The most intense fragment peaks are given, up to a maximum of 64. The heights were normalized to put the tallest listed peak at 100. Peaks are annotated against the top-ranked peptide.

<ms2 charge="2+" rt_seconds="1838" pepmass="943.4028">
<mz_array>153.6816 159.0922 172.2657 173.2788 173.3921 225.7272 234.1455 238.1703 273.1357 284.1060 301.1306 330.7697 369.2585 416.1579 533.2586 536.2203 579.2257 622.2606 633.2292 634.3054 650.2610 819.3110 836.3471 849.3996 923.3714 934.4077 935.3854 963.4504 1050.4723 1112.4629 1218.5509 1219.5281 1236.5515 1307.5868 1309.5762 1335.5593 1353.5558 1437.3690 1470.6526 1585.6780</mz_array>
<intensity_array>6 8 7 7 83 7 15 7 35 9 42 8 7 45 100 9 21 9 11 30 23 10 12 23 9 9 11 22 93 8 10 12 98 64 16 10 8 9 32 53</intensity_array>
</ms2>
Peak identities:
ion	m/z
immonium W	159.0922
y2	234.1455
a2	273.1357
b2-17	284.1060
b2	301.1306
b3	416.1579
y5	533.2586
b4	579.2257
a5	622.2606
b5-17	633.2292
y6	634.3054
b5	650.2610
b6-17	819.3110
b6	836.3471
y8	849.3996
b7	923.3714
precursor-18(2+)	934.4077
y9	963.4504
y10	1050.4723
y11-18	1218.5509
y11-17	1219.5281
y11	1236.5515
y12	1307.5868
b11	1353.5558
y13	1470.6526
y14	1585.6780
Match: NWDYAWSNSQTPSDSK - 0.99
Molecular formula: C82H112N22O30
Calculated monoisotopic mass: 1884.7915 Da
Precursor mass error: -0.2 ppm
Share of listed intensity explained: 81%
Bonds covered: 10 of 15
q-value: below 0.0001
From protein: Putative ABC transporter-binding protein (FEAC_27220, A0A0D8FQH5)
Organism: Ferrimicrobium acidiphilum
Residues whose order the peaks leave open: N1-W2, S9-Q10, P12-D14, S15-K16

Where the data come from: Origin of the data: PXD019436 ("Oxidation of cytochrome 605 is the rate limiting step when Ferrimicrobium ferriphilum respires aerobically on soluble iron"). The specimen is from Ferrimicrobium acidiphilum DSM 19497. Recorded for this sample: run type: fraction series; strain: DSM 19497; material: cells; fraction: basic reverse phase fraction 01. Proteins were cut into peptides with trypsin. Note that the data were acquired on Orbitrap Fusion with HCD fragmentation.